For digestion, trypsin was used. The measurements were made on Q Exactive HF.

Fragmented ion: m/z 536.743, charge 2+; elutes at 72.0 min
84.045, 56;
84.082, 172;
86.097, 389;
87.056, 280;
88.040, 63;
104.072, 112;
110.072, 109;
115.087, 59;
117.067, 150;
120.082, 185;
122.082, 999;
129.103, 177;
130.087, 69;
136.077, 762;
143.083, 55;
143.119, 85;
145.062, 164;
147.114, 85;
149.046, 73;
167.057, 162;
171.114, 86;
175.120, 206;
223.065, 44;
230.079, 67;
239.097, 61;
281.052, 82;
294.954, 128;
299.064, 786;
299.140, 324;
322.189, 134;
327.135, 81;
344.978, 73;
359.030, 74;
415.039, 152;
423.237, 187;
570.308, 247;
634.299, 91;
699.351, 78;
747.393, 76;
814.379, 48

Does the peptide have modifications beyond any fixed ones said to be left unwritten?
No, there is none to report.

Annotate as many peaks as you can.
mz,ion
175.120,y1 +R
322.189,y2 +F
423.237,y3 +T
570.308,y4 +F
699.351,y5 +E
814.379,y6 +D
145.062,b2 +SG
117.067,a2
84.045,imm E-H2O
87.056,imm N
88.040,imm D
120.082,imm F

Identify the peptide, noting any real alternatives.
  SGNDEFTFR, 99%

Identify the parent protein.
Putative nuclear envelope protein (A0A4D5RI77, Ixodes scapularis), residues 500 to 508; it is shared, with other genes numbering 1.

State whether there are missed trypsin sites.
Zero.

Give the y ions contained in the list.
y1, y2, y3, y4, y5 and y6.

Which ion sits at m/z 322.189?
m/z 322.189 is due to y2, that is, the last 2 residues (FR), charge 1+.